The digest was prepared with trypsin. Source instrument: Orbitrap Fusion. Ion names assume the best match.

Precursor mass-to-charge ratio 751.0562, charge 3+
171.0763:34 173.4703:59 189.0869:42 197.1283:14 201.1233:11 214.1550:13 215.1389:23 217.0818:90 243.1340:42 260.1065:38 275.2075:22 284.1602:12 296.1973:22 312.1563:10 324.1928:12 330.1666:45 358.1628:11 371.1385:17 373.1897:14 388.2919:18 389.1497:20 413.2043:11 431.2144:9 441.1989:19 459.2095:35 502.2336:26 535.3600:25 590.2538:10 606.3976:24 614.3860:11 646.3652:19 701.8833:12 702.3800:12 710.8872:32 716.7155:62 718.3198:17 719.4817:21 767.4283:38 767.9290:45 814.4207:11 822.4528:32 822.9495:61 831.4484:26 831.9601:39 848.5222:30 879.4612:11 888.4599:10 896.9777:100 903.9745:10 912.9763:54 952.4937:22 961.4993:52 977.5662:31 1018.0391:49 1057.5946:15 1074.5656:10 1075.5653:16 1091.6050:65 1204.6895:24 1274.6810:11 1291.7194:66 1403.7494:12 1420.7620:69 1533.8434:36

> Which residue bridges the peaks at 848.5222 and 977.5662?
Observed difference: 129.0440. Matching residue: glutamate (E). Residue mass: 129.0426.

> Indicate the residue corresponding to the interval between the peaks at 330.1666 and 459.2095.
The observed gap, 129.0429, agrees with the residue mass of glutamate (E), 129.0426.

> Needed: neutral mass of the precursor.
Applying (m/z − 1.00728) × 3 yields 2250.147 Da.

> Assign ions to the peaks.
275.2075	y2 +KK
388.2919	y3 +L
535.3600	y4 +F
606.3976	y5 +A
719.4817	y6 +L
848.5222	y7 +E
977.5662	y8 +E
1091.6050	y9 +N
1204.6895	y10 +L
1291.7194	y11 +S
646.3652	y11^2
1420.7620	y12 +E
710.8872	y12^2
1533.8434	y13 +I
767.4283	y13^2
896.9777	y15^2 +MQ
961.4993	y16^2 +E
1018.0391	y17^2 +L
1075.5653	y18^2 +D
217.0818	b2 +TD
330.1666	b3 +L
459.2095	b4 +E
590.2538	b5 +M
1403.7494	y12-17
701.8833	y12-18^2
702.3800	y12-17^2
822.4528	y14-18^2
822.9495	y14-17^2
888.4599	y15-17^2
952.4937	y16-18^2
312.1563	b3-18
441.1989	b4-18
189.0869	a2
431.2144	a4
201.1233	internal SL
215.1389	internal LE-28
243.1340	internal LE
260.1065	internal MQ
358.1628	internal DLE
371.1385	internal EMQ-18
373.1897	internal MQI
389.1497	internal EMQ
502.2336	internal LEMQ
767.9290	y13^2+i

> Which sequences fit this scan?
TDLEMQIESLNEELAFLKK, probability 0.99

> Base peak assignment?
Ion: y15^2. m/z: 896.9777. Corresponds to the last 15 residues (MQIESLNEELAFLKK), charge 2+.

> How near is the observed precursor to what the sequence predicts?
The theoretical value, m/z 751.0557, yields a relative error of +0.6 ppm.

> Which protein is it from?
Keratin 15 (LOC100515166, A0A5G2QXD3), residues 221 to 239; it is shared, with other genes numbering 3.